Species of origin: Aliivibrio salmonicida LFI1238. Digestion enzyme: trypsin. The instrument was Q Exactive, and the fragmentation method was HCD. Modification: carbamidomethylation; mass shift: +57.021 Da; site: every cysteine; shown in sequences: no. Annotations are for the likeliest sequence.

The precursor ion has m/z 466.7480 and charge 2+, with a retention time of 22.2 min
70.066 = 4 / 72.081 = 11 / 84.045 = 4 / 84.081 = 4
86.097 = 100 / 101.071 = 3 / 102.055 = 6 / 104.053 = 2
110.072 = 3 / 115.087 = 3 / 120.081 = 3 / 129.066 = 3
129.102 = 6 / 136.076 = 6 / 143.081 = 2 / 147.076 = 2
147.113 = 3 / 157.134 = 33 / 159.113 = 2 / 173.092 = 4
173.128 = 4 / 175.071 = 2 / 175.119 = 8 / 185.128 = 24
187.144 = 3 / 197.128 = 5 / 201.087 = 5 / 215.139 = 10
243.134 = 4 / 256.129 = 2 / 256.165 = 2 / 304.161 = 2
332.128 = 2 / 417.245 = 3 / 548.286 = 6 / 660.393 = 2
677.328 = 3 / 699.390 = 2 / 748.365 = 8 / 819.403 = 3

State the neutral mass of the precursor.
From (m/z − 1.00728) × 2 we get 931.481 Da.

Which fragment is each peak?
175.119 y1 +R
304.161 y2 +E
417.245 y3 +L
548.286 y4 +M
677.328 y5 +E
748.365 y6 +A
819.403 y7 +A
185.128 b2 +LA
256.165 b3 +A
157.134 a2
115.087 internal AA-CO
143.081 internal AA
173.092 internal AE-CO
201.087 internal AE
215.139 internal LE-CO
243.134 internal LE
332.128 internal AEM
84.045 imm. E-H2O
86.097 imm. L/I
102.055 imm. E
104.053 imm. M

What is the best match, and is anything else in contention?
1. LAAEMLER (confidence 99%)

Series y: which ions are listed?
y1, y2, y3, y4, y5, y6 and y7.